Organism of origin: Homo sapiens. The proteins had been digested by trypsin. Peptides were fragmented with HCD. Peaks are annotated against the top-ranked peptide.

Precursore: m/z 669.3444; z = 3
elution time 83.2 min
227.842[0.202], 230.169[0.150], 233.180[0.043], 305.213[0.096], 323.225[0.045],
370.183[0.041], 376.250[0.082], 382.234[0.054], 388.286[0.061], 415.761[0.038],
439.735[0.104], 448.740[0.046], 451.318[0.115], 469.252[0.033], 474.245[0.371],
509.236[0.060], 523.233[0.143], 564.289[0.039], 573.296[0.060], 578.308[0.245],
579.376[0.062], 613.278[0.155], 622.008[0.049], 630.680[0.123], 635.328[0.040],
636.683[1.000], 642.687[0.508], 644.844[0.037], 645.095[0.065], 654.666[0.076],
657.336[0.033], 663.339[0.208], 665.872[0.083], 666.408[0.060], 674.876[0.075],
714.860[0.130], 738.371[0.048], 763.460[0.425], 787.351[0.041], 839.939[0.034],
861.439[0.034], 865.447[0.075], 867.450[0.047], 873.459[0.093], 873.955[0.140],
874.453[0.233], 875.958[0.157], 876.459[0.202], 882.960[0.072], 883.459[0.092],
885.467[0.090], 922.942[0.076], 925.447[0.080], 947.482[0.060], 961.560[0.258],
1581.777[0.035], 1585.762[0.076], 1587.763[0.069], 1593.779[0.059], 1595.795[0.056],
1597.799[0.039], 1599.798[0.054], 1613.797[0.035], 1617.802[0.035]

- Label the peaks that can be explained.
  451.318 is y1; 579.376 is y2; 666.408 is y3; 763.460 is y4; 382.234 is y4(2+); 961.560 is y6; 714.860 is y10(2+); 376.250 is b1; 578.308 is b3; 635.328 is b4; 439.735 is b6(2+); 523.233 is b7(2+); 665.872 is y10-98(2+); 861.439 is b6-17; 947.482 is b7-98; 474.245 is b7-98(2+); 573.296 is b9-98(2+); 613.278 is b9-18(2+); 636.683 is parent-98(3+); 663.339 is parent-18(3+); 305.213 is whole tag

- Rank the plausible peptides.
  [+304.2071]-ASDGSRS[+79.9663]PTPSQK[+304.2071] [confident]

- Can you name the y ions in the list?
  y1, y2, y3, y4, y6 and y10.

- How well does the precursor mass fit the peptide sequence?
  The error is -0.7 ppm relative to the theoretical m/z of 669.3448.